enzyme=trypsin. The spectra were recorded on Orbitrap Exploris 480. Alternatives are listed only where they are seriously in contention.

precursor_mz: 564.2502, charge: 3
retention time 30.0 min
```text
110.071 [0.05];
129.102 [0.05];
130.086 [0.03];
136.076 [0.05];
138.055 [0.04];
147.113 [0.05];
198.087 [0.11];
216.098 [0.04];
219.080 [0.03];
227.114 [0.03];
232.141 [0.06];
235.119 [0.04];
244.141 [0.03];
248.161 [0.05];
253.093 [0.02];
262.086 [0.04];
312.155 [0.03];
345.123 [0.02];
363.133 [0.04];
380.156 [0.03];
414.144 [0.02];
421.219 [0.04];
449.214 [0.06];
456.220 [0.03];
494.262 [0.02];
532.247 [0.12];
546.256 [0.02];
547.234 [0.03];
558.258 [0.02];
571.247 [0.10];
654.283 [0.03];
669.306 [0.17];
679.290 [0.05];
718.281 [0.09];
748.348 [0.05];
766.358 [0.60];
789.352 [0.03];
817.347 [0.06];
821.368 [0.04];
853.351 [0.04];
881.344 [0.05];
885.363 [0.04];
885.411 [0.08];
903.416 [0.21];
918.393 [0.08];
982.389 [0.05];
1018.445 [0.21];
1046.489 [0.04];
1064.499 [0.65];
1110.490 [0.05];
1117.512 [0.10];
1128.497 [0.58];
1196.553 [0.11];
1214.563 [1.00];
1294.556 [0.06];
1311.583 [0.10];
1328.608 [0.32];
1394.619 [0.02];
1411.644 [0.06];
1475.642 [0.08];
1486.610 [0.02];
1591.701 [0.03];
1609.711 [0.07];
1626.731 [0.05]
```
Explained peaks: 232.141 = y2 | 532.247 = y6 | 669.306 = y7 | 766.358 = y8 | 903.416 = y9 | 1018.445 = y10 | 1117.512 = y11 | 1214.563 = y12 | 1328.608 = y13 | 1475.642 = y14 | 216.098 = b3 | 363.133 = b4 | 748.348 = y8-H2O | 885.411 = y9-H2O | 1196.553 = y12-H2O | 1311.583 = y13-NH3 | 1411.644 = y14-CH4SO | 198.087 = b3-H2O | 345.123 = b4-H2O | 571.247 = b11-H2O^2 | 219.080 = int AM(+15.99) | 235.119 = int HP | 253.093 = int DH | 262.086 = int M(+15.99)N | 312.155 = int PVD | 449.214 = int PVDH | 110.071 = immonium H
Potential peptides:
1) GSAM(+15.99)NPVDHPHGGGEGR	high, 99%
Modified residues: oxidation on M4
Theoretical neutral mass: 1689.7278 Da
Mass error: +0.6 ppm
Intensity explained: 59%
Backbone bonds with an ion: 10 of 16
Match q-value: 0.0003
Order taken from the database: G1-A3, G12-E15, G16-R17